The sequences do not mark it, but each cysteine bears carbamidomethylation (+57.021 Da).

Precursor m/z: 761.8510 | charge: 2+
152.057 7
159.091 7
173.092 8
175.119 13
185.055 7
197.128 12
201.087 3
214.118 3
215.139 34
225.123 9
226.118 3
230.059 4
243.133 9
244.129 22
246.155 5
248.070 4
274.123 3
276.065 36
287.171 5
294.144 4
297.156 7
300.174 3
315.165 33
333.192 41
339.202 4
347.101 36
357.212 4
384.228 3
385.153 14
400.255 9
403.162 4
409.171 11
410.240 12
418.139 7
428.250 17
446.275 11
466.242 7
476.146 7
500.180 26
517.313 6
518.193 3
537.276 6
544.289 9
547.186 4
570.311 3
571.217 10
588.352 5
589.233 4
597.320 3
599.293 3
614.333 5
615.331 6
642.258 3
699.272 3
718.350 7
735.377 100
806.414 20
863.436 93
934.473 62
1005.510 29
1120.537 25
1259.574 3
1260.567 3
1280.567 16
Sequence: EICDAAGAPTAGYAR - secure
Chemical formula: C63H99N19O23S; Explained intensity: 68%; Bond coverage: 11 of 14; Source protein: Phosphoribosylamine--glycine ligase (purD, Q5LTR8); Location: 108-122; Precursor neutral mass: 1521.687 Da; Stretches of unproven order: E1-I2, P9-T10, G12-Y13
Explained peaks: 173.092 TA internal, 175.119 y1, 215.139 a2, 225.123 b2-H2O, 226.118 GAP internal, 243.133 b2, 246.155 y2, 248.070 CD-CO internal, 274.123 IC internal, 276.065 CD internal, 297.156 AGAP internal, 347.101 CDA internal, 385.153 b3-H2O, 403.162 b3, 418.139 CDAA internal, 466.242 y4, 500.180 b4-H2O, 518.193 b4, 537.276 y5, 571.217 b5-H2O, 589.233 b5, 642.258 b6-H2O, 699.272 b7-H2O, 718.350 y7-NH3, 735.377 y7, 806.414 y8, 863.436 y9, 934.473 y10, 1005.510 y11, 1120.537 y12, 1280.567 y13

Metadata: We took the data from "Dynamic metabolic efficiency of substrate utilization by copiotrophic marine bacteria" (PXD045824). Species in the dataset: Alteromonas macleodii and Ruegeria pomeroyi DSS-3. Recorded for this sample: strain: DSS-3; material: cells; medium: glucose + acetate. The proteins underwent trypsin digestion. Source instrument: Orbitrap Fusion.